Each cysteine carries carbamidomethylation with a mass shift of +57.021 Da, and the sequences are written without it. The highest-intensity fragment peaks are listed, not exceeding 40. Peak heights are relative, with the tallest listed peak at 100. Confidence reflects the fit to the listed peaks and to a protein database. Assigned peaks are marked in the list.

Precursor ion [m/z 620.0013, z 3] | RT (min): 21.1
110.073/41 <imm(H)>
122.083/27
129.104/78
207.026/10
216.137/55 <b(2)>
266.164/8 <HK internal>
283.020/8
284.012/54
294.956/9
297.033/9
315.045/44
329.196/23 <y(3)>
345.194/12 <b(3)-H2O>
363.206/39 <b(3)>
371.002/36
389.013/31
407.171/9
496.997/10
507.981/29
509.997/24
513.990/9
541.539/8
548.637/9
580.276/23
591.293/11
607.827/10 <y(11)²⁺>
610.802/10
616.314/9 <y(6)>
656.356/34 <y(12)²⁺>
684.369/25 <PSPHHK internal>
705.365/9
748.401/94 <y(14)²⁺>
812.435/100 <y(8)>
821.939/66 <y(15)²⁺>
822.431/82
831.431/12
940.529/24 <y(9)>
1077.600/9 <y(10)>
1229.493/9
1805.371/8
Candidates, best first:
1. SKFPSPHHKPVTGEPGR (99%)
Monoisotopic mass: 1856.9646 Da; Mass error: +9.4 ppm; Cleavages seen: 9 of 16; From protein: Cardiac-enriched FHL2-interacting protein (CEFIP, Q711Q0); Observed mass: 1856.982 Da; Residues whose order the peaks leave open: S1-K2, P4-S5, P10-V11, T12-E14, P15-R17

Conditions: Source organism: Homo sapiens. MS/MS fragmentation: HCD.